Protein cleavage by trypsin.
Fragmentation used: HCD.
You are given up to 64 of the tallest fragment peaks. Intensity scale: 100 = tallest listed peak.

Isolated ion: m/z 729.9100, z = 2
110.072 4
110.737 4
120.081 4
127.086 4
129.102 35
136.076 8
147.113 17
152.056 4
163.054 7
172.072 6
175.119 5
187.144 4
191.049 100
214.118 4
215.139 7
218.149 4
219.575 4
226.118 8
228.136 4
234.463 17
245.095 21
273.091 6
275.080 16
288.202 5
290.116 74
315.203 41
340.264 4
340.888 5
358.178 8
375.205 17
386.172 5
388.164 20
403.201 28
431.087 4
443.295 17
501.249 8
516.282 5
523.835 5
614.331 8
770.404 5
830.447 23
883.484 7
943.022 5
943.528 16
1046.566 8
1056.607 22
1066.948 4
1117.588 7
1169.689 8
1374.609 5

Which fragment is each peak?
129.102 y1-H2O; 147.113 y1; 163.054 a1; 191.049 b1; 218.149 y2; 226.118 b2-CH4SO; 275.080 internal C(cam)N; 290.116 b2; 315.203 y3; 375.205 a3; 388.164 internal LC(cam)N; 403.201 b3; 443.295 y4; 501.249 internal LLC(cam)N; 516.282 b4; 830.447 y7; 943.528 y8; 1056.607 y9; 1169.689 y10

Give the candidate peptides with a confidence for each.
{"(carb)-M(ox)VILLC(cam)NLKPAK": "99%"}